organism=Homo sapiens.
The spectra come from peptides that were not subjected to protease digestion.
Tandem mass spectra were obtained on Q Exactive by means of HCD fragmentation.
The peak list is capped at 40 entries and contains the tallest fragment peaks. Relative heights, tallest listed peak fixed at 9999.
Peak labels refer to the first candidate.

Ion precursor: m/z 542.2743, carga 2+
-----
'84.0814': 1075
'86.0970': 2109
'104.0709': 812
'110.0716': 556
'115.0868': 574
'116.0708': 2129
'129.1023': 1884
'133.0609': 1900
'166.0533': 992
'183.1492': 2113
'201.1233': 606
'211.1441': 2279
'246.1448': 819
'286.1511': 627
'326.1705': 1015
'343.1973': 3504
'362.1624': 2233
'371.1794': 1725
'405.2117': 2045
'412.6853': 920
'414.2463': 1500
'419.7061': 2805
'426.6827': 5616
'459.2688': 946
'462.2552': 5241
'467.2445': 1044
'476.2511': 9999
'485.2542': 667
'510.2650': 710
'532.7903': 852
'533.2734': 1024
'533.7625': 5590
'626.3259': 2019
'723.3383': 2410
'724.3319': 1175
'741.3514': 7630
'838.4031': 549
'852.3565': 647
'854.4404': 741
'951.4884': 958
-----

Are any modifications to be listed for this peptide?
No, none to report.

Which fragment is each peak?
476.2511 (b8^2); 741.3514 (b6); 533.7625 (parent-NH3^2); 343.1973 (y3); 419.7061 (b7^2); 723.3383 (b6-H2O); 211.1441 (internal PL); 183.1492 (internal PL-CO); 86.0970 (L/I immonium); 626.3259 (b5); 133.0609 (y1); 371.1794 (b6^2); 414.2463 (b3); 724.3319 (b6-NH3); 84.0814 (K-NH3 immonium); 467.2445 (b8-H2O^2); 533.2734 (parent-H2O^2); 326.1705 (y3-NH3); 951.4884 (b8); 246.1448 (y2); 286.1511 (b2); 838.4031 (b7)

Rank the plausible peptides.
REKPDDPLN
P(correct): 0.99

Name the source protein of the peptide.
NADH dehydrogenase [ubiquinone] 1 alpha subcomplex subunit 11 (NDUFA11, Q86Y39), residues 81 to 89.